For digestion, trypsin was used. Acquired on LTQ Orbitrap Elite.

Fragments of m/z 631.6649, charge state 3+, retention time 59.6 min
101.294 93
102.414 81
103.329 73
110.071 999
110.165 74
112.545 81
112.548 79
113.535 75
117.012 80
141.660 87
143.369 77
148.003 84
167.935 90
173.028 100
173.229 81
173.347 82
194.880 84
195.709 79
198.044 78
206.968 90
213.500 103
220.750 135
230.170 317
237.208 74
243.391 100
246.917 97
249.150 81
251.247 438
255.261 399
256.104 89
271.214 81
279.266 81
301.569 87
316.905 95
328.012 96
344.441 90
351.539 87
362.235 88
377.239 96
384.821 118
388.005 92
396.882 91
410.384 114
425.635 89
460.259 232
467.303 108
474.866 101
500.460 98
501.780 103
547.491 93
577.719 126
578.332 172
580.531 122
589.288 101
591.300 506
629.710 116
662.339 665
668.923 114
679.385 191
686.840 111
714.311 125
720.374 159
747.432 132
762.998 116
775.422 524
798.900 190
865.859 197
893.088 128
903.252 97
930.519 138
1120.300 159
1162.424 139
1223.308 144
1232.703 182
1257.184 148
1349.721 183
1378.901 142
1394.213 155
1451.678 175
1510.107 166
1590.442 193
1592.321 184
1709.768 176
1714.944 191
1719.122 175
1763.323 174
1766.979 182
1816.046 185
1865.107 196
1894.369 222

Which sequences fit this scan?
[TMT6plex]-ETMALHSSQTDSK[TMT6plex]
Est. probability: 0.99
Lower-ranked matches: none found

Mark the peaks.
- immonium H, 110.071
- b(4)+, 662.339
- b(5)+, 775.422
- b(3)+, 591.300
- whole tag, 230.170
- b(2)+, 460.259
- y(4)+, 679.385
- y(3)+, 578.332
- a(5)+, 747.432

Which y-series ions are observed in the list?
y3 and y4.